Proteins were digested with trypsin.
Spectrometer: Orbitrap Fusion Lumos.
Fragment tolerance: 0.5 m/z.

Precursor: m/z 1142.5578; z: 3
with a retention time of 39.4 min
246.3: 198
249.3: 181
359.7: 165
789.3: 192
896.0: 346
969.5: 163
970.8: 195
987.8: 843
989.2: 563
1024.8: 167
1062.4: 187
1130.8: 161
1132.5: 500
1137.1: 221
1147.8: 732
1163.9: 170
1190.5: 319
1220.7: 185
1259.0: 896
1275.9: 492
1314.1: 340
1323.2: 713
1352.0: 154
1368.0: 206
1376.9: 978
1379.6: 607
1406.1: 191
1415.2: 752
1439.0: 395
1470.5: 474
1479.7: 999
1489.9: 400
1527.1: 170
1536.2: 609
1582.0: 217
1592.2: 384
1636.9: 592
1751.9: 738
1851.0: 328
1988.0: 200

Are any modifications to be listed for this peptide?
Yes. Present: carbamidomethylation on C21.

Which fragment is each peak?
246.3 [y2], 969.5 [b17(2+)], 970.8 [y8-NH3], 987.8 [y8], 1130.8 [y9-NH3], 1132.5 [y19(2+)], 1147.8 [y9], 1163.9 [b10], 1275.9 [y10], 1368.0 [b12], 1376.9 [y11], 1379.6 [y23(2+)], 1406.1 [y24-H2O(2+)], 1439.0 [b13], 1470.5 [y25-H2O(2+)], 1489.9 [y12], 1527.1 [y26-H2O(2+)], 1536.2 [y26(2+)], 1582.0 [b27-H2O(2+)], 1592.2 [y27(2+)], 1636.9 [y13], 1751.9 [y14], 1851.0 [y15], 1988.0 [y16]

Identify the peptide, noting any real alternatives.
EILIEAIEHDGFAHVDFLTQC[Carbamidomethyl]PTWNKDAR 0.99

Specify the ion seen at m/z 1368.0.
The signal at m/z 1368.0 corresponds to b12, namely the first 12 residues (EILIEAIEHDGF), charge 1+.

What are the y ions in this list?
y2, y8, y9, y10, y11, y12, y13, y14, y15, y16, y19, y23, y26 and y27.